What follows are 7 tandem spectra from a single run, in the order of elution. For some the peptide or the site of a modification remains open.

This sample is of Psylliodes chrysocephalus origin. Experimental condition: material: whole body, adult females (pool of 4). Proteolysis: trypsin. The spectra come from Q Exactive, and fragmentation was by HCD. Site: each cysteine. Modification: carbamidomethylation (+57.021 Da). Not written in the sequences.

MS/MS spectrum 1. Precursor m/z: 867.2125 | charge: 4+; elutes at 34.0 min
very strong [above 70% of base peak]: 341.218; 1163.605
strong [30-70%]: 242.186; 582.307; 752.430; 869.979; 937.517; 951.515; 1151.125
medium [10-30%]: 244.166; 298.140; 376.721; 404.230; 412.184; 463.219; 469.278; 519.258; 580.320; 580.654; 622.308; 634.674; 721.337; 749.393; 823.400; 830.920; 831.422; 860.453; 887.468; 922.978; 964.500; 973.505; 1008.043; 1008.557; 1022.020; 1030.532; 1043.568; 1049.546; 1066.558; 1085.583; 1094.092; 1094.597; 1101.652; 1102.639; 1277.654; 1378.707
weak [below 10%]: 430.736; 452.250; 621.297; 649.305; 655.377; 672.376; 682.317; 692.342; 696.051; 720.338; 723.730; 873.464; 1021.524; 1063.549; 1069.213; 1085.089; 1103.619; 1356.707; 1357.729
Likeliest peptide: LKPAETKPHVPPVSQEYLATNPEANPSVQPPK selected as M+2 (confidence 0.90)
Peak labels: 242.186 b2; 244.166 y2; 298.140 internal PAE; 341.218 y3; 376.721 y7^2; 412.184 internal NPEA; 452.250 y4-17; 469.278 y4; 580.320 b16^3; 580.654 b16^3 isotope; 582.307 y11^2; 634.674 b17^3; 655.377 y6; 672.376 b18^3; 696.051 b19^3; 752.430 y7; 869.979 b16^2; 937.517 y9; 951.515 b17^2; 1008.043 b18^2; 1043.568 b19^2; 1049.546 y10-17; 1066.558 y10; 1085.089 b20-18^2; 1085.583 b20-17^2; 1094.092 b20^2; 1094.597 b20^2 isotope; 1101.652 b10; 1151.125 b21^2; 1163.605 y11; 1277.654 y12; 1356.707 b25^2; 1378.707 y13

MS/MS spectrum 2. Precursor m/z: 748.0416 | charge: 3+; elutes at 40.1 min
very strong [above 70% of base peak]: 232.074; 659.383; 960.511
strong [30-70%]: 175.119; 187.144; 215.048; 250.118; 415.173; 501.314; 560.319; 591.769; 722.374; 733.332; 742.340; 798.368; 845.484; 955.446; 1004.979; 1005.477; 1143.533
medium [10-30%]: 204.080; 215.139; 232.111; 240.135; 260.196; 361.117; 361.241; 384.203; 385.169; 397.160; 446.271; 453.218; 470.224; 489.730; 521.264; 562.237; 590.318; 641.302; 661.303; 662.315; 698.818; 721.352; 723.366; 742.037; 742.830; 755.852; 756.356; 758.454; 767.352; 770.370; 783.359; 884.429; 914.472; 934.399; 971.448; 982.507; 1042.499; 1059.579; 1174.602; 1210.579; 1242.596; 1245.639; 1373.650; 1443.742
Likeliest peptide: NYHFVHPTADVDSVVNGTIR selected as M+1 (confidence 0.99)
Peak labels: 175.119 y1; 187.144 internal TI-28; 215.139 internal TI; 250.118 a2; 384.203 internal HFV; 385.169 internal PTAD; 397.160 b3-18; 415.173 b3; 446.271 y4; 489.730 b8-18^2; 521.264 internal HFVH; 560.319 y5; 562.237 b4; 591.769 b10^2; 641.302 b11^2; 659.383 y6; 661.303 b5; 698.818 b12^2; 722.374 y14^2; 733.332 b13-18^2; 742.037 precursor-17^3; 742.340 b13^2; 758.454 y7; 770.370 a6; 783.359 b14-17^2; 798.368 b6; 845.484 y8; 960.511 y9; 982.507 y18^2; 1059.579 y10; 1174.602 y11; 1245.639 y12; 1443.742 y14

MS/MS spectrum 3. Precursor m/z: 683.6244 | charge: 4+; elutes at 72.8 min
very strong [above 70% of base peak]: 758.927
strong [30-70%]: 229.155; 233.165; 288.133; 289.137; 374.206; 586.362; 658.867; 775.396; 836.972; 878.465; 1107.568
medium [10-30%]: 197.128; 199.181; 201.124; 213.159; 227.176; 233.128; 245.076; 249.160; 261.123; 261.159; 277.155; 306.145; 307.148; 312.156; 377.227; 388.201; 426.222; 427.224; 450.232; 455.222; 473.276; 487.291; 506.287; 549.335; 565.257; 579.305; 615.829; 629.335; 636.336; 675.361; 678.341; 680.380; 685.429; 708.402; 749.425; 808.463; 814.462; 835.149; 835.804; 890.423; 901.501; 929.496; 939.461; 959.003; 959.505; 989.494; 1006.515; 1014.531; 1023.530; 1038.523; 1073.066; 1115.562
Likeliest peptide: VPYLLVEDEGVTVFRPVHMFAALK selected as M+1 (confidence 0.99)
Peak labels: 197.128 b2; 374.206 internal PYL; 473.276 b4; 487.291 internal PYLL; 506.287 y13^3; 549.335 y5; 586.362 b5; 658.867 y11^2; 680.380 y6; 685.429 b6; 708.402 y12^2; 758.927 y13^2; 808.463 y14^2; 814.462 b7; 836.972 y15^2; 901.501 y16^2; 929.496 b8; 959.003 y17^2; 959.505 y17^2 isotope; 1014.531 y18-18^2; 1023.530 y18^2; 1073.066 y19^2; 1115.562 b10

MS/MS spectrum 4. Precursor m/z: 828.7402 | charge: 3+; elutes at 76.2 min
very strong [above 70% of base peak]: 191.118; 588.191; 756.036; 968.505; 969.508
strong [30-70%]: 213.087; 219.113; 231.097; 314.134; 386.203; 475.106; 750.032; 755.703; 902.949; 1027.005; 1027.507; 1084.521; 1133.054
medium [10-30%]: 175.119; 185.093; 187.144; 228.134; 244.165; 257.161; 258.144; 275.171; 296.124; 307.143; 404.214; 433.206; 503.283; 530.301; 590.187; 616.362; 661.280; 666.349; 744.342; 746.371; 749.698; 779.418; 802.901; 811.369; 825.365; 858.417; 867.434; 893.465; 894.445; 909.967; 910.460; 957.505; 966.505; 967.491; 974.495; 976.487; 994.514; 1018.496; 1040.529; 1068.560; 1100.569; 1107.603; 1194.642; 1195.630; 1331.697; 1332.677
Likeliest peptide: FAPDTFAELCHSLTNYLVEQK selected as M+1 (confidence 0.99)
Peak labels: 185.093 internal PD-28; 191.118 a2; 213.087 internal PD; 219.113 b2; 257.161 y2-18; 258.144 y2-17; 275.171 y2; 296.124 internal PDT-18; 314.134 internal PDT; 386.203 y3-18; 404.214 y3; 503.283 y4; 616.362 y5; 661.280 internal PDTFAE; 666.349 y11^2; 746.371 y12^2; 755.703 y19^3; 756.036 y19^3 isotope; 779.418 y6; 802.901 y13^2; 858.417 y14-18^2; 867.434 y14^2; 893.465 y7; 894.445 y15-17^2; 902.949 y15^2; 967.491 y16-18^2; 976.487 y16^2; 994.514 y8; 1018.496 y17-17^2; 1027.005 y17^2; 1027.507 y17^2 isotope; 1084.521 y18^2; 1107.603 y9; 1133.054 y19^2; 1194.642 y10; 1331.697 y11

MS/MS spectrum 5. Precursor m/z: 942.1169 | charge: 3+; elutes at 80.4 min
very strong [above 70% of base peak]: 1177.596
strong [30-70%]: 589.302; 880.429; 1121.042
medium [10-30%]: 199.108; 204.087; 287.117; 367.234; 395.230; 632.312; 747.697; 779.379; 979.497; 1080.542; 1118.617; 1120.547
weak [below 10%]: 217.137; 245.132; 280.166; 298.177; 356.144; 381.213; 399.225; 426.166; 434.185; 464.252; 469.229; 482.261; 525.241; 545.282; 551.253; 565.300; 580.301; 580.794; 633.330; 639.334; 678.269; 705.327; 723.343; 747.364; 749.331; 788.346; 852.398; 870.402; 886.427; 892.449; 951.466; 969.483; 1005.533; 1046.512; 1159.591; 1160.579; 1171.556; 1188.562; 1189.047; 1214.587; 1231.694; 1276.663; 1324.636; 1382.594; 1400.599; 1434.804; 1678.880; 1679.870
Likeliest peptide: LMTVDYFVDGDSGFVPTVTFSNQQR selected as M+1 (confidence 0.99)
Peak labels: 199.108 internal PT; 217.137 a2; 245.132 b2; 280.166 internal VPT-18; 298.177 internal VPT; 399.225 internal PTVT; 426.166 internal DYF; 545.282 y4; 580.301 y10-18^2; 580.794 y10-17^2; 589.302 y10^2; 632.312 y5; 705.327 b6-18; 723.343 b6; 779.379 y6; 852.398 b7-18; 870.402 b7; 880.429 y7; 951.466 b8-18; 969.483 b8; 979.497 y8; 1080.542 y9; 1159.591 y10-18; 1160.579 y10-17; 1177.596 y10; 1276.663 y11; 1382.594 b13-18; 1400.599 b13

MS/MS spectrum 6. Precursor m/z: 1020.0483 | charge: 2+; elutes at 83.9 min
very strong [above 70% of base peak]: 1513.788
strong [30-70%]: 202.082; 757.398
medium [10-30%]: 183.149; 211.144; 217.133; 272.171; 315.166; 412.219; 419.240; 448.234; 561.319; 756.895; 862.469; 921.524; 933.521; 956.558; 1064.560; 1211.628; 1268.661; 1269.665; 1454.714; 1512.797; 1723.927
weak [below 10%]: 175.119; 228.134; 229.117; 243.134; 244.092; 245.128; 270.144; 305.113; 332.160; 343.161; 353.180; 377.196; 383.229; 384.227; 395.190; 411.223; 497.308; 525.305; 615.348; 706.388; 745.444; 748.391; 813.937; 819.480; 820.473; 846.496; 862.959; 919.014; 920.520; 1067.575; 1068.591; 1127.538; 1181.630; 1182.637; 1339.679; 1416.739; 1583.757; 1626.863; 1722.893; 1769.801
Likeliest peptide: SNLPLPFSNFTLSTVFPR selected as M+2 (confidence 0.98)
Peak labels: 175.119 y1; 202.082 b2; 272.171 y2; 315.166 b3; 332.160 internal PFS; 384.227 a4; 395.190 b4-17; 412.219 b4; 419.240 y3; 497.308 a5; 525.305 b5; 706.388 y6; 756.895 y13^2; 757.398 y13^2 isotope; 920.520 y8; 921.524 y8 isotope; 1181.630 y10; 1182.637 y10 isotope; 1268.661 y11; 1269.665 y11 isotope; 1512.797 y13; 1513.788 y13 isotope

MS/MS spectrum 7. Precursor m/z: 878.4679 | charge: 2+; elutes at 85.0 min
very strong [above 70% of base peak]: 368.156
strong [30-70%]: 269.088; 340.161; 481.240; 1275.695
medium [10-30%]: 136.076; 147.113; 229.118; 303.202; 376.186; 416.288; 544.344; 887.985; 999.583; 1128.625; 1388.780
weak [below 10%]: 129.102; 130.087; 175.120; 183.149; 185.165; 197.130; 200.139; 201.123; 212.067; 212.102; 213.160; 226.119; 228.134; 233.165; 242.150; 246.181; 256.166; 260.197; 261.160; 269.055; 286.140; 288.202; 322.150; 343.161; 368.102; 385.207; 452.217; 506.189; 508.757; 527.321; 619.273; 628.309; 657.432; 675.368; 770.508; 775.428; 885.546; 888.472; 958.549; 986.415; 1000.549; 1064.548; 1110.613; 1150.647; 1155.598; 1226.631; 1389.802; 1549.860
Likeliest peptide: N[Ammonia-loss]NGVLFENDLIQIGVK (confidence 0.35) or NN[Ammonia-loss]GVLFENDLIQIGVK (confidence 0.35)
Peak labels (top candidate): 129.102 y1-18; 130.087 y1-17; 147.113 y1; 185.165 internal VL-28; 201.123 internal DL-28; 212.067 b2; 213.160 internal VL; 229.118 internal DL; 233.165 internal LF-28; 242.150 internal IQ; 246.181 y2; 261.160 internal LF; 269.088 b3; 303.202 y3; 340.161 a4; 343.161 internal NDL; 368.156 b4; 416.288 y4; 481.240 b5; 506.189 internal FEND; 527.321 y5-17; 544.344 y5; 628.309 b6; 657.432 y6; 770.508 y7; 885.546 y8; 986.415 b9; 999.583 y9; 1110.613 y10-18; 1128.625 y10; 1275.695 y11; 1388.780 y12